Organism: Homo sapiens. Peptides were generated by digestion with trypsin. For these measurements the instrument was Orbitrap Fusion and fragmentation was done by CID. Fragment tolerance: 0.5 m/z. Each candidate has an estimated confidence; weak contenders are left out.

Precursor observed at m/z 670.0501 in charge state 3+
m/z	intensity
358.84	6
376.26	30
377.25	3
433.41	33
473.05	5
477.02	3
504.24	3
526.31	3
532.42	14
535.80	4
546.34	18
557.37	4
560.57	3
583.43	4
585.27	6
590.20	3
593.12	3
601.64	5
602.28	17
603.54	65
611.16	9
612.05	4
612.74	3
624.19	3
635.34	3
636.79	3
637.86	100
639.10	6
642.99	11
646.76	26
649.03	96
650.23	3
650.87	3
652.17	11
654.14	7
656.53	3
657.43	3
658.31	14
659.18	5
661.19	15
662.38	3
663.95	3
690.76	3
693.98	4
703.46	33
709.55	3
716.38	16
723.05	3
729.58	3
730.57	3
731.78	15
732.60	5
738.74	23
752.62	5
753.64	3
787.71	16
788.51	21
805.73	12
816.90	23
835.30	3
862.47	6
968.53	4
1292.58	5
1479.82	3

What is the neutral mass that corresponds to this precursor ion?
The expression (m/z − 1.00728) × 3 evaluates to 2007.128 Da.

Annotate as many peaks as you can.
637.86 = b(10)-H2O(2+) | 603.54 = y(3) | 703.46 = b(11)(2+) | 376.26 = y(1) | 646.76 = b(10)(2+) | 816.90 = b(13)(2+) | 546.34 = y(2) | 602.28 = b(9)-H2O(2+) | 787.71 = y(5) | 716.38 = y(4) | 731.78 = b(12)(2+) | 652.17 = y(10)(2+) | 642.99 = y(10)-H2O(2+) | 611.16 = b(9)(2+) | 358.84 = y(4)(2+) | 862.47 = b(6) | 1292.58 = b(10) | 377.25 = y(1) iso1

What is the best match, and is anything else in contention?
(tmt)-TDIFGVEETAIGK(ac)K(tmt)
Confidence: 0.98
Lower-ranked matches: none in contention

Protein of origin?
Splicing factor 3A subunit 1 (SF3A1, Q15459), residues 474 to 487.

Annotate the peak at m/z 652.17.
m/z 652.17 is labelled y(10)(2+), which refers to the last 10 residues (GVEETAIGKK), charge 2+.